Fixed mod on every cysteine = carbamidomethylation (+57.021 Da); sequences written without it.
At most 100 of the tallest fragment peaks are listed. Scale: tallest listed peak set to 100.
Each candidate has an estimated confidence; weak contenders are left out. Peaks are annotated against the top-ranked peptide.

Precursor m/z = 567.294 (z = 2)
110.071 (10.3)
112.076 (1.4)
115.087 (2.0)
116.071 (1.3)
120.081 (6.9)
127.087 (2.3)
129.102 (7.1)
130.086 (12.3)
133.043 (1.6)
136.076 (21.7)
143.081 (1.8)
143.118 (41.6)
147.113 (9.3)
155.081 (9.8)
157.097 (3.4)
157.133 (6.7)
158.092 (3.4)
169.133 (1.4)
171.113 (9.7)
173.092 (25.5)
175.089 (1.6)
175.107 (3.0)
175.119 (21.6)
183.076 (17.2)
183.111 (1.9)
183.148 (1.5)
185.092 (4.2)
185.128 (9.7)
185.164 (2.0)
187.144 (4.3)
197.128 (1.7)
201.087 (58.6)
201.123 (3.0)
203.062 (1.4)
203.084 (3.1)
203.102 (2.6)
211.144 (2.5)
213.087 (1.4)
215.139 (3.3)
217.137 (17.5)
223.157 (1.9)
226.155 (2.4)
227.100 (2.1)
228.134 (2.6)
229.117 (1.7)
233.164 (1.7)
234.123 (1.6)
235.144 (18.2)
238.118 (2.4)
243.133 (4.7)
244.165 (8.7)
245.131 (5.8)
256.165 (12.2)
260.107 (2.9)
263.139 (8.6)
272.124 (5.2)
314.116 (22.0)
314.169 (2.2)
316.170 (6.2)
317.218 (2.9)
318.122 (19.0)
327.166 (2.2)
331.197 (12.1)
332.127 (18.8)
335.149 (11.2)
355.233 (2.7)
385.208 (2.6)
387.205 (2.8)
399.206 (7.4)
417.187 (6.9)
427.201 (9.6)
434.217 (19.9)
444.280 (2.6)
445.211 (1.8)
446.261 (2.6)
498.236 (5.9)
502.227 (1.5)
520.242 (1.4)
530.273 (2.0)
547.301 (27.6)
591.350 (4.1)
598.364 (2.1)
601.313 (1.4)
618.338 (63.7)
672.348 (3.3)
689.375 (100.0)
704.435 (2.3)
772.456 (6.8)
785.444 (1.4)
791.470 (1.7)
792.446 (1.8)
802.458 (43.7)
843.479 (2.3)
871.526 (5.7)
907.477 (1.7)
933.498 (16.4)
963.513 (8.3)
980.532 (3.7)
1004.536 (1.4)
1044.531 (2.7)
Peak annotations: [(175.119, "y1 +R"), (335.149, "y2 +C"), (434.217, "y3 +V"), (547.301, "y4 +L"), (618.338, "y5 +A"), (689.375, "y6 +A"), (802.458, "y7 +L"), (933.498, "y8 +M"), (1004.536, "y9 +A"), (201.087, "b2 +EA"), (332.127, "b3 +M"), (445.211, "b4 +L"), (158.092, "y1-NH3"), (318.122, "y2-NH3"), (417.187, "y3-NH3"), (530.273, "y4-NH3"), (601.313, "y5-NH3"), (672.348, "y6-NH3"), (183.076, "b2-H2O"), (314.116, "b3-H2O"), (427.201, "b4-H2O"), (498.236, "b5-H2O"), (173.092, "a2"), (115.087, "internal-AA-CO"), (143.081, "internal-AA"), (157.133, "internal-LA-CO"), (175.089, "internal-AM-CO"), (185.128, "internal-LA"), (203.084, "internal-AM"), (217.137, "internal-ML-CO"), (245.131, "internal-ML"), (256.165, "internal-LAA"), (260.107, "internal-VC"), (316.170, "internal-AML"), (355.233, "internal-AALV"), (387.205, "internal-AMLA"), (133.043, "immonium C(cam)")]
Rank 1: EAMLAALVCR, probability 0.99
PTMs: only the fixed ones
Chemical formula: C47H84N14O14S2
Calculated monoisotopic mass: 1132.5733 Da
Share of listed intensity explained: 65%
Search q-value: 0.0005
Protein: RNA helicase (LOC118277106, A0A9R0EQ90)
Protein's organism: Spodoptera frugiperda
Neutral mass: 1132.573 Da

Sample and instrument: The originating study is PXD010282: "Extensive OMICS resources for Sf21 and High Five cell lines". The study covers Spodoptera frugiperda and Trichoplusia ni. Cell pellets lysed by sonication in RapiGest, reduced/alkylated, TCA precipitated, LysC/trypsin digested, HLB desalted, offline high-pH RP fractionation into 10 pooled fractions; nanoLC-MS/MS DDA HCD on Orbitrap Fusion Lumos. Recorded for this sample: strain: Sf21; material: cells; extract: tryptic peptides, high pH reversed-phase prefractionated; method: MaxQuant Andromeda peak list, HCD FTMS. Protease for the digest: trypsin. These are deconvoluted peaks, so an ion of higher charge, the precursor included, can appear at its 1+ m/z.